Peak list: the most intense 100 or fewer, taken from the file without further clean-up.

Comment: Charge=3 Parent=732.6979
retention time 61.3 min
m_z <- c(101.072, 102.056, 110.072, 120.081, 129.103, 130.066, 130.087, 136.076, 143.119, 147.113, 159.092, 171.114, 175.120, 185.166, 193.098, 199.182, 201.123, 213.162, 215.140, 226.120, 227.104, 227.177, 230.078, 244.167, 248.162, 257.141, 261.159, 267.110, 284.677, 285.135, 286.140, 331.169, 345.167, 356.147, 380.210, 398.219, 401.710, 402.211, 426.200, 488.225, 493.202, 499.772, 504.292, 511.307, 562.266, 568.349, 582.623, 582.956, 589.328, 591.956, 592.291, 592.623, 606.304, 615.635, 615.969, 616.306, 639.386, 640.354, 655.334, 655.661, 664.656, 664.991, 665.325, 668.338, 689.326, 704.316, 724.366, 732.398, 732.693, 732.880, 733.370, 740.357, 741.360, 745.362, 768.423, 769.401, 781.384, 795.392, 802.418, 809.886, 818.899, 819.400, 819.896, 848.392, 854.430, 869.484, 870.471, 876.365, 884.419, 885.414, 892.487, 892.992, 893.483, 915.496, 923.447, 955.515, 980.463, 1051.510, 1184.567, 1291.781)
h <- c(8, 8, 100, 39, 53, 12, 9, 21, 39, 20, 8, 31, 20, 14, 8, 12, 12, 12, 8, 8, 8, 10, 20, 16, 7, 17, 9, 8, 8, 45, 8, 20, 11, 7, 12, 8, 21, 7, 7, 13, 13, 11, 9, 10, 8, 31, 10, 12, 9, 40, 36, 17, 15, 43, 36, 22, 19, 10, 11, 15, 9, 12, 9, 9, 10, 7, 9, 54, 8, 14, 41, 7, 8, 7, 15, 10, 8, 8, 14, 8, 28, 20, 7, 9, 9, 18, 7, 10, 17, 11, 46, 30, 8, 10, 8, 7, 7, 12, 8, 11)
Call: HFLLEEDKPEEPTAHAFVS
Estimated confidence: high
Other candidates: none
Mods: none
Calculated monoisotopic mass: 2195.0535 Da
Precursor mass error: +8.4 ppm
Bonds covered: 8 of 18
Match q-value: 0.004
Taxon: Homo sapiens
Termini: one end was not made by the enzyme
Ion assignments: imm(H) at 110.072 | b2 at 285.135 | imm(F) at 120.081 | b14++ at 818.899 | b14++ iso1 at 819.400 | a2 at 257.141 | b7 at 884.419 | b3-H2O at 380.210 | b4 at 511.307 | b6 at 769.401 | b5 at 640.354 | b3 at 398.219 | imm(E) at 102.056 | b2 iso1 at 286.140 | y11 at 1184.567 | b14-H2O++ at 809.886 | parent+++ at 732.693 | internal-PEE at 356.147 | b14++ iso2 at 819.896

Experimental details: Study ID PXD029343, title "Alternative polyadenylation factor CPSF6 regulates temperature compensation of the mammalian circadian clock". Sample origin: Homo sapiens. Experimental condition: strain: U-2 OS; material: cells. Peptides were produced with trypsin as the protease. Precursors were fragmented using HCD; instrument: Q Exactive HF.